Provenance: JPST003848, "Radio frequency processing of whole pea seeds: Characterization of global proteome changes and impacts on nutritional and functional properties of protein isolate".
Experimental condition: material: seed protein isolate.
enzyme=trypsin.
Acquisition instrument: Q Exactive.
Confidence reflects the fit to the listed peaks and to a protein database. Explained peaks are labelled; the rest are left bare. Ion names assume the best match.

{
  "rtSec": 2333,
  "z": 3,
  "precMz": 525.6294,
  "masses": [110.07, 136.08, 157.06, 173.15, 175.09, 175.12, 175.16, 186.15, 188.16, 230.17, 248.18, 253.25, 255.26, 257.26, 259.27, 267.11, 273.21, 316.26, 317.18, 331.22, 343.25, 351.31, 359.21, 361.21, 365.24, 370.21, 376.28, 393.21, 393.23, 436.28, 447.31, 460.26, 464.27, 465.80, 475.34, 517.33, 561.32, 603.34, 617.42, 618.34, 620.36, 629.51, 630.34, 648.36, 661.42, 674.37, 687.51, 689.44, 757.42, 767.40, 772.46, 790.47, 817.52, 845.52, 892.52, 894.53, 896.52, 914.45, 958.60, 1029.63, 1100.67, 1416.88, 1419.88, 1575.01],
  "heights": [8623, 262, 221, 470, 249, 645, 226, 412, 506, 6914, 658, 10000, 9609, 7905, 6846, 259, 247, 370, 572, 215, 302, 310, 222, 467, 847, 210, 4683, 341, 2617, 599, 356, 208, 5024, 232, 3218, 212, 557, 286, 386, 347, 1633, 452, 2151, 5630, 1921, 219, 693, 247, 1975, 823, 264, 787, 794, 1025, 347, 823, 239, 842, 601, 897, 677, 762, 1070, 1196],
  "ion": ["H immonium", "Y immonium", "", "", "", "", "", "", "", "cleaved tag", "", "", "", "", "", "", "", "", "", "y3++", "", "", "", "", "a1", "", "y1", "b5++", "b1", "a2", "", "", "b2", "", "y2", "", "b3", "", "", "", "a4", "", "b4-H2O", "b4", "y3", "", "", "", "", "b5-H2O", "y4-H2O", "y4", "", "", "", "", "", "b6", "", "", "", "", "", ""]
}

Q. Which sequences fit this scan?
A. [+229.1629]-YAPSHEWVK[+229.1629]
Estimated probability: 0.99
Probably co-isolated: [+229.1629]-EK[+229.1629]ELAAVK[+229.1629]/3 at m/z 525.67, with 617.42 [y4], 845.52 [b3], 958.60 [b4], 1029.63 [b5], 1100.67 [b6]